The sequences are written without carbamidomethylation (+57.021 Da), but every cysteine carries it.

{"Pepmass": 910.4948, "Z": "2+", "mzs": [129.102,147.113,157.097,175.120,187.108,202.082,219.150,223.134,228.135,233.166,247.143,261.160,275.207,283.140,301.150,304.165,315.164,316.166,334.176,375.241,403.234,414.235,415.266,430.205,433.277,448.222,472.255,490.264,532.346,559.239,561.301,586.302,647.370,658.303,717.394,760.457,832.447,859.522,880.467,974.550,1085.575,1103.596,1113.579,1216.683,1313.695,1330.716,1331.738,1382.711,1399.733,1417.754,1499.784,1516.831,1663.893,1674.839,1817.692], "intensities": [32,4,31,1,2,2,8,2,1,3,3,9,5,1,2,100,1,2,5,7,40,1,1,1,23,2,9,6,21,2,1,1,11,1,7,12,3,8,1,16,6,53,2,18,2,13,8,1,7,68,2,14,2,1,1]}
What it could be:
  [Carbamyl]-IFVSNIEDVIDVGTKK, good
Modified residues: carbamylation on the N-terminus
Chemical formula: C81H134N20O27
Bonds covered: 14 of 15
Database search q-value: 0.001
Protein match: Nitrogen regulatory protein P-II (NVIE_014550, A0A060HQ70)
Residues: 93-108
Protein's organism: Nitrososphaera viennensis
Marked peaks:
| m/z | ion |
|---|---|
| 129.102 | a_1 |
| 147.113 | y_1 |
| 157.097 | b_1 |
| 187.108 | int. VS |
| 202.082 | int. SN |
| 219.150 | int. FV-28 |
| 228.135 | int. NI |
| 247.143 | int. FV |
| 275.207 | y_2 |
| 283.140 | int. VSN-18 |
| 301.150 | int. VSN |
| 304.165 | b_2 |
| 315.164 | int. SNI |
| 316.166 | int. FVS-18 |
| 334.176 | int. FVS |
| 375.241 | a_3 |
| 403.234 | b_3 |
| 414.235 | int. VSNI |
| 415.266 | y_4-18 |
| 433.277 | y_4 |
| 448.222 | int. FVSN |
| 472.255 | b_4-18 |
| 490.264 | b_4 |
| 532.346 | y_5 |
| 586.302 | b_5-18 |
| 647.370 | y_6 |
| 717.394 | b_6 |
| 760.457 | y_7 |
| 832.447 | y_15(2+) |
| 859.522 | y_8 |
| 974.550 | y_9 |
| 1085.575 | y_10-18 |
| 1103.596 | y_10 |
| 1216.683 | y_11 |
| 1313.695 | y_12-17 |
| 1330.716 | y_12 |
| 1399.733 | y_13-18 |
| 1417.754 | y_13 |
| 1499.784 | y_14-17 |
| 1516.831 | y_14 |
| 1663.893 | y_15 |

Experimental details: The sample was prepared from Nitrososphaera viennensis EN76. Experimental condition: strain: EN76; material: cells; treatment: copper limitation (TETA chelator); time: 13 days; extract: TRIzol protein extract. enzyme=trypsin. The instrument in this experiment was Q Exactive Plus. Where isotope peaks gave a fragment's charge, it was converted to its singly charged m/z.